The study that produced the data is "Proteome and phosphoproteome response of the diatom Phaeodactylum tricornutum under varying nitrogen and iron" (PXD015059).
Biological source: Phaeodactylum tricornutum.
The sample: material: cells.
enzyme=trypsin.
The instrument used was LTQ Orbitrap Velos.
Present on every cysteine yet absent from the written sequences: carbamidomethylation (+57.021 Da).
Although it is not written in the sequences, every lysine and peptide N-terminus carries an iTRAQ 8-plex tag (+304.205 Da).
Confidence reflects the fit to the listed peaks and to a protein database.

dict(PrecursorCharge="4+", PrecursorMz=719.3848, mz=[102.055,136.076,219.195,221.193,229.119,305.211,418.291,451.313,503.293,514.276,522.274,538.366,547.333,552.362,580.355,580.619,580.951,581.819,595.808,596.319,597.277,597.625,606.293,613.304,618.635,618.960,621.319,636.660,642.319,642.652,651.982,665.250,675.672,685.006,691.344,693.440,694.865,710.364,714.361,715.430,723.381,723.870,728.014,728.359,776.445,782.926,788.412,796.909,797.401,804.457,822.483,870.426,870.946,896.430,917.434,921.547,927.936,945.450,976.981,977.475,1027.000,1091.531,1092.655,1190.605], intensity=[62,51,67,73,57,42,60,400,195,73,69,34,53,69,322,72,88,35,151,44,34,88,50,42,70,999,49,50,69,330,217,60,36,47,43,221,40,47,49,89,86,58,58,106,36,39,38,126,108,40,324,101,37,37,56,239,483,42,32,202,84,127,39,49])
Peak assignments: {"102.055": "imm E", "136.076": "imm Y", "229.119": "internal-VE", "305.211": "intact tag", "451.313": "y1", "514.276": "b6^2", "580.355": "y2", "580.619": "b12^3", "580.951": "b12^3 isotope", "595.808": "b7^2", "618.960": "b13^3", "651.982": "b14^3", "685.006": "b15^3", "693.440": "y3", "694.865": "b9^2", "714.361": "b10-H2O^2", "723.381": "b10^2", "728.014": "b16^3", "776.445": "b4", "788.412": "b11-NH3^2", "796.909": "b11^2", "804.457": "y4-H2O", "822.483": "y4", "870.426": "b12^2", "921.547": "y5", "927.936": "b13^2", "977.475": "b14^2", "1027.000": "b15^2", "1091.531": "b16^2", "1190.605": "b7"}
Rank 1: VRTDHNYPTGFM[Oxidation]DVVELEK
Match confidence: 0.90
Also possible: n/a
Molecular formula: C113[13C]14H200N32[15N]2O39S
Calculated monoisotopic mass: 2873.4843 Da
Error: +9.0 ppm
Matched intensity: 68%
Bond coverage: 13 of 18
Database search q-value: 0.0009
Source protein: 40S ribosomal protein S4 (PHATRDRAFT_17324, B7FNY3)
Protein's organism: Phaeodactylum tricornutum